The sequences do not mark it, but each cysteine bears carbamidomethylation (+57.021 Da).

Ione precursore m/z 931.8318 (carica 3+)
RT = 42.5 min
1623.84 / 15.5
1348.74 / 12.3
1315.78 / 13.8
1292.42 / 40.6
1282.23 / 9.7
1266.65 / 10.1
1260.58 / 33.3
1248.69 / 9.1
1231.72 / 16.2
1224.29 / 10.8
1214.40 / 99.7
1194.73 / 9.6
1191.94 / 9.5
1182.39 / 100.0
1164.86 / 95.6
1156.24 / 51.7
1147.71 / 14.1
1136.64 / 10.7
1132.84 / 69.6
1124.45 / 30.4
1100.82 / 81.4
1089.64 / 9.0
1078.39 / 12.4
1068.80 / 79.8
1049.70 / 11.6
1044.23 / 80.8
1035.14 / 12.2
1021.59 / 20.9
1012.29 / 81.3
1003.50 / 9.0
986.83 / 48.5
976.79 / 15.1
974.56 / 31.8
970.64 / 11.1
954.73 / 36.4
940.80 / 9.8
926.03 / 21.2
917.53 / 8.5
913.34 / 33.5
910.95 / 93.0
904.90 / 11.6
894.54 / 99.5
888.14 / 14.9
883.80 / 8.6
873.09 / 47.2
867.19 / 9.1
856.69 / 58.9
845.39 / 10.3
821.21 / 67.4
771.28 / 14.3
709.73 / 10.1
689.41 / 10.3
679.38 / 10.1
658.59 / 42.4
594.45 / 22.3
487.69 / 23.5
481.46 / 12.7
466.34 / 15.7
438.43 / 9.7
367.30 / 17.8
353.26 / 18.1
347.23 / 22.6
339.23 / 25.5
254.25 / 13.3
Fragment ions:
a4+ 339.23
y3+ 347.23
b4+ 367.30
b5+ 466.34
y9++ 487.69
b6+ 594.45
a7+ 679.38
y7+ 689.41
y15++ 821.21
y8+ 845.39
y16++ 856.69
y25+++ 894.54
b17++ 910.95
y17++ 913.34
precursor-H2O+++ 926.03
y9+ 974.56
y18++ 986.83
y19-H2O++ 1035.14
y19++ 1044.23
y10+ 1089.64
y20++ 1100.82
b11-NH3+ 1136.64
y21++ 1164.86
y22++ 1214.40
b23++ 1224.29
y24++ 1292.42
y12+ 1315.78
y15-NH3+ 1623.84
Best candidate: LPGVVQLDM[Oxidation]LAPLDLLDERGLGDATR
Chance of being right: 99%
Elemental formula: C121H205N33O40S; Calculated monoisotopic mass: 2792.4742 Da; Matched intensity: 55%; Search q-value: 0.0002; Observed mass: 2792.474 Da; Order not fixed by the main ion series: G3-V4, P12-D14, G20-D23, A24-R26

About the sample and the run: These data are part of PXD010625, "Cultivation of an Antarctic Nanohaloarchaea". Sample details: run type: fraction series; organism: Candidatus Nanohaloarchaeum antarcticus with Halorubrum lacusprofundi (enrichment co-culture); material: cells (whole cell protein extract); extract: SDS-PAGE gel slice, in-gel trypsin digest; fraction: gel slice 52-95 kDa. The protease used was trypsin. Acquired on Orbitrap Fusion Lumos. Fragments were measured at unit resolution, so match them within 0.5 m/z.